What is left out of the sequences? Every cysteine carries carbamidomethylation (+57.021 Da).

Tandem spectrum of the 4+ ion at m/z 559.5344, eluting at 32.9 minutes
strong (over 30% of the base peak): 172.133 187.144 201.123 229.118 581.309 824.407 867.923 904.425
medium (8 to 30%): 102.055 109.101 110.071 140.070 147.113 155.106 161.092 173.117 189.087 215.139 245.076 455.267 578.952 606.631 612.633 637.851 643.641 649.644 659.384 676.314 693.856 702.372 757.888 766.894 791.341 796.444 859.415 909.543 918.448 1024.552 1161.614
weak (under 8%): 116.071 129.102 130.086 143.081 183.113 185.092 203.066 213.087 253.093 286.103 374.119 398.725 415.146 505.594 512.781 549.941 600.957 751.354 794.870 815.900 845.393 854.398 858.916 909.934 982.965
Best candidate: (+43.01)-KVETSDEEIHDLHQRIDK
Assignment confidence: 0.85
Competing matches: n/a
Elemental formula: C93H151N29O35
Intensity explained: 42%
Backbone bonds with an ion: 13 of 17
Protein match: Epoxide hydrolase 1 (EPHX1, P07099)
Species: Homo sapiens
Measured neutral mass: 2234.108 Da
Marked peaks: 147.113 -> y1, 659.384 -> y5, 796.444 -> y6, 398.725 -> y6++, 455.267 -> y7++, 1024.552 -> y8, 512.781 -> y8++, 1161.614 -> y9, 581.309 -> y9++, 637.851 -> y10++, 702.372 -> y11++, 766.894 -> y12++, 824.407 -> y13++, 549.941 -> y13+++, 867.923 -> y14++, 578.952 -> y14+++, 918.448 -> y15++, 612.633 -> y15+++, 982.965 -> y16++, 129.102 -> y1-H2O, 130.086 -> y1-NH3, 693.856 -> y11-NH3++, 757.888 -> y12-H2O++, 815.900 -> y13-NH3++, 858.916 -> y14-H2O++, 859.415 -> y14-NH3++, 909.934 -> y15-NH3++, 374.119 -> internal DEE, 102.055 -> immonium E, 110.071 -> immonium H

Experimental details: Sample source (organism): Homo sapiens. Experimental condition: method: Q Exactive, LC-MS/MS. Fragmentation was done with HCD.